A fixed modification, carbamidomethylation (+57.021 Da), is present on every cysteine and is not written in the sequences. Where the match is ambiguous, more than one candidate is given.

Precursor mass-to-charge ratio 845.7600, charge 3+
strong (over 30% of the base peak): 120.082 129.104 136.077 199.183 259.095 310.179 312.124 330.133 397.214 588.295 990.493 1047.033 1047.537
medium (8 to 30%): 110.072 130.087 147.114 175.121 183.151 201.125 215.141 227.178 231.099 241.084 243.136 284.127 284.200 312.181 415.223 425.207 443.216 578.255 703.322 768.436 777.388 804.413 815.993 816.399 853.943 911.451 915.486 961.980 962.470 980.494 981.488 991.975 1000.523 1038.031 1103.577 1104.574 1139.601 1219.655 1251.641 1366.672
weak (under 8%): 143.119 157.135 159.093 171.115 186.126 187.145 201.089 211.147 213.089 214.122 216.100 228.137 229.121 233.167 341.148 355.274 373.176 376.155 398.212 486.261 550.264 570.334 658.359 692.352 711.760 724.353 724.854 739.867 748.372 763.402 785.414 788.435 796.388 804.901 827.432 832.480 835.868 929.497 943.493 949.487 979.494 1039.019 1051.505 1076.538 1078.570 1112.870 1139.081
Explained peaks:
- y17 2+, 990.49
- y18 2+ iso1, 1047.54
- b3, 330.13
- y18 2+, 1047.03
- internal II-CO, 199.18
- y4, 588.30
- b2, 259.10
- imm(F), 120.08
- b3-H2O, 312.12
- y17-H2O 2+, 981.49
- y6, 816.40
- b4, 443.22
- y14 2+, 853.94
- y1, 175.12
- b4-H2O, 425.21
- y2, 312.18
- y10, 1251.64
- b2-H2O, 241.08
- internal II, 227.18
- imm(H), 110.07
- y8, 1000.52
- y15 2+, 911.45
- internal LD-CO, 201.13
- y13 2+, 804.41
- y18-H2O 2+, 1038.03
- a4, 415.22
- internal IIG, 284.20
- a2, 231.10
- y5, 703.32
- y19 2+, 1103.58
- y11, 1366.67
- y16 2+, 961.98
- b19-H2O 2+, 1039.02
- y7, 929.50
- internal GTDV, 373.18
- internal LD, 229.12
- internal IG, 171.12
- internal IG-CO, 143.12
- internal EA, 201.09
Plausible peptides:
1. EEAIIGTDVLQDHNAILDFEHR	very strong
Chemical formula: C110H171N31O38; Monoisotopic mass: 2534.2401 Da; Mass error: +7.1 ppm; Matched intensity: 58%; Bonds covered: 17 of 21; Protein match: Retroviral-like aspartic protease 1 (ASPRV1, Q53RT3); Position in protein: 280-301; Protein's organism: Homo sapiens; Neutral mass: 2534.258 Da; Residues whose order the peaks leave open: L10-Q11, H13-N14, F19-E20

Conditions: Source species: Homo sapiens. Fragmentation | HCD.